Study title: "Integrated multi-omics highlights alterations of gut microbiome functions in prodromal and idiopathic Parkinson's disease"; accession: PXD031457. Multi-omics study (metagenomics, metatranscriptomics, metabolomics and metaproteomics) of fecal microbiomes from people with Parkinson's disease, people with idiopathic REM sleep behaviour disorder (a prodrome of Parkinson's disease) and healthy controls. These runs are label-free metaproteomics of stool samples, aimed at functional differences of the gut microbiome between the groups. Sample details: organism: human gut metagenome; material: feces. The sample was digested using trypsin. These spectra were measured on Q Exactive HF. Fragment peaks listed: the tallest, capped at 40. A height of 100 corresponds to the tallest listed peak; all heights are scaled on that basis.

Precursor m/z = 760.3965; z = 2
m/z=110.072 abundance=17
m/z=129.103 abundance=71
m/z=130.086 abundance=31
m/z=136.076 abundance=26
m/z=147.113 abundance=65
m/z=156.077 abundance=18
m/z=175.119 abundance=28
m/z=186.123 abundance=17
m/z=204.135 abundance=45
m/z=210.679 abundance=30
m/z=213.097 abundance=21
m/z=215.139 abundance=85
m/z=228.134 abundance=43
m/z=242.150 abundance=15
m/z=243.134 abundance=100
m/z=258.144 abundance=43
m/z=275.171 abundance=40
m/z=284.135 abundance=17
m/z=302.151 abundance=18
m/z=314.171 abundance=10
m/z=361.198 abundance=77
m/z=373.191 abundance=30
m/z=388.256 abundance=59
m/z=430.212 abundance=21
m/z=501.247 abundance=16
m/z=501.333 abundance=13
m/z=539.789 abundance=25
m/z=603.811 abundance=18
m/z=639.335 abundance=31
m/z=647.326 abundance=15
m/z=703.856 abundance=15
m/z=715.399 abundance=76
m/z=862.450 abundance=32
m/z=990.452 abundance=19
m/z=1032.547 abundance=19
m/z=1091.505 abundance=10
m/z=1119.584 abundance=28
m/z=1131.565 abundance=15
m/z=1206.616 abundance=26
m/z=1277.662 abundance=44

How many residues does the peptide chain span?
Length: 14 residues.

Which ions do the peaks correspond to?
129.103 [y1-H2O], 130.086 [y1-NH3], 147.113 [y1], 215.139 [a2], 243.134 [b2], 258.144 [y2-H2O], 314.171 [b3], 501.247 [y4-NH3], 603.811 [y11++], 639.335 [y12++], 647.326 [y5], 703.856 [y13++], 862.450 [y7], 1032.547 [y9], 1119.584 [y10], 1131.565 [b11], 1206.616 [y11], 1277.662 [y12]

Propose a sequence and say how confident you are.
IEASSGLSKEEIEK
Estimated probability: 0.99

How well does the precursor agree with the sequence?
Computed m/z 760.3961, giving +0.5 ppm error.